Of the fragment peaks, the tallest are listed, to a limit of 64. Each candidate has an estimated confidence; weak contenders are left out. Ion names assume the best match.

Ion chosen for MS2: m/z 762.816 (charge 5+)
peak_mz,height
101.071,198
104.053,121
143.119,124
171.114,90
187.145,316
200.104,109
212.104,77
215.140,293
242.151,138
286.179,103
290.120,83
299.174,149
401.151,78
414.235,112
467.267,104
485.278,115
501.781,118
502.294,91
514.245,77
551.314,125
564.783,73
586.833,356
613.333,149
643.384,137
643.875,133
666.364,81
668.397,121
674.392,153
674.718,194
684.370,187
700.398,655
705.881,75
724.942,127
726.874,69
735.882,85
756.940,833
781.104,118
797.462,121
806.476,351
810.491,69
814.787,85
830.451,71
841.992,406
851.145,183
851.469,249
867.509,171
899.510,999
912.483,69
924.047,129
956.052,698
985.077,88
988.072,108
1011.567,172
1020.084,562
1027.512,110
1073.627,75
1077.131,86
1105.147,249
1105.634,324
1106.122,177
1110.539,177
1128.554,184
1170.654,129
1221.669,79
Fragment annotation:
ion	m/z
y8^2	501.781
y9^2 +V	551.314
y10^2 +A	586.833
y11^2 +I	643.384
y12^2 +N	700.398
y12^3	467.267
y13^2 +I	756.940
y14^2 +V	806.476
y15^2 +A	841.992
y16^2 +D	899.510
y17^2 +L	956.052
y18^2 +Q	1020.084
y20^2 +GI	1105.147
y21^2 +M	1170.654
b2 +TL	215.140
b3 +A	286.179
b4 +Q	414.235
b5 +A	485.278
b6 +Q	613.333
b7 +A	684.370
b8 +L	797.462
b9 +D	912.483
b10 +D	1027.512
b11 +T	1128.554
y12-CH4SO^2	668.397
y13-CH4SO^2	724.942
y16-CH4SO^2	867.509
y17-CH4SO^2	924.047
y18-NH3^2	1011.567
b7-H2O	666.364
b11-H2O	1110.539
a2	187.145
internal GI-CO	143.119
internal GI	171.114
internal AQ	200.104
internal LQ	242.151
internal TMG	290.120
internal GIQ	299.174
imm(Q)	101.071
imm(M)	104.053
Shortlist: {"TLAQAQALDDTLQTMGIQLDAVINIAVPRDKLM[+15.9949]AR": "almost certain, 99%"}
Chemical formula: C163H281N47O53S2 | Share of listed intensity explained: 77%

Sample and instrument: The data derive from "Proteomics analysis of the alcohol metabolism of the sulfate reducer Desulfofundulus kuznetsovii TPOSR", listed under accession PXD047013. The sample analysed here came from Desulfofundulus sp. TPOSR. Experimental condition: strain: TPOSR (DSM 110707); genome: GCF_011393055.1; material: cells; treatment: lactate (20 mM) as electron donor; time: mid-exponential phase. The enzyme used for digestion was trypsin. Instrument = Orbitrap Exploris 480; fragmentation = HCD.